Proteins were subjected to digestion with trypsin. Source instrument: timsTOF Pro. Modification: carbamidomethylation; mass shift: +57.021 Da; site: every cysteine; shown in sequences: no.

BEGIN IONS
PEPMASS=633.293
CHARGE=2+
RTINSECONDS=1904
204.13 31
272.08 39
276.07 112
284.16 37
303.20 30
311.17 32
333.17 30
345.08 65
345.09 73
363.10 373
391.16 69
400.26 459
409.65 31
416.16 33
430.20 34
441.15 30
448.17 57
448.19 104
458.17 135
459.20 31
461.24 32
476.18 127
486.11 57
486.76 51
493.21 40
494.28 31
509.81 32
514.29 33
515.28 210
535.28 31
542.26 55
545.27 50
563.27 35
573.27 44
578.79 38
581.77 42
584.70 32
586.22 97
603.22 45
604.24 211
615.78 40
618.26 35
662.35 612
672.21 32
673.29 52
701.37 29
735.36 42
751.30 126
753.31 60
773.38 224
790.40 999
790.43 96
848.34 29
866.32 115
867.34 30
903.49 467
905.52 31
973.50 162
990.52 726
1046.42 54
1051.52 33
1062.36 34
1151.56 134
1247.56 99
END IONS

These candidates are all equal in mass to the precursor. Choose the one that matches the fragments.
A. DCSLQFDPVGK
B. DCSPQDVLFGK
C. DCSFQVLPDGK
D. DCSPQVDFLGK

Answer A: DCSLQFDPVGK.

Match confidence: 99%
Fragment assignments: 204.13 (y2), 303.20 (y3), 345.09 (b3-H2O), 363.10 (b3), 391.16 (internal QFD), 400.26 (y4), 458.17 (b4-H2O), 476.18 (b4), 486.76 (y9-H2O++), 515.28 (y5), 586.22 (b5-H2O), 604.24 (b5), 662.35 (y6), 751.30 (b6), 773.38 (y7-NH3), 790.40 (y7), 866.32 (b7), 903.49 (y8), 973.50 (y9-NH3), 990.52 (y9)